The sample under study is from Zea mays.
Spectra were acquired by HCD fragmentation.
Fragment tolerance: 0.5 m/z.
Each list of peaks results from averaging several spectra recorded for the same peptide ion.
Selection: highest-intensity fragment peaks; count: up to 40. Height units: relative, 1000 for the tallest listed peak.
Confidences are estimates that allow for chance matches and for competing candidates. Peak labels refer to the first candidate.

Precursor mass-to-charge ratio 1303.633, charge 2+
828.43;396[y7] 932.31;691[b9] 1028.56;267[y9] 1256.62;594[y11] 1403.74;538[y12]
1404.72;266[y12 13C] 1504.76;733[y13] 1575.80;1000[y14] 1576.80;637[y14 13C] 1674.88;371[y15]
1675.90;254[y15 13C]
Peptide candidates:
#1 SSEEEVEAAVATFNNAELEGQLIR, 0.90
Mods: none
Elemental formula: C110H176N30O43
Calculated mass: 2605.2508 Da
Intensity explained: 100%
Backbone bonds with an ion: 7 of 23
Residues the ladder does not order: S1-A9, A16-E17, L18-R24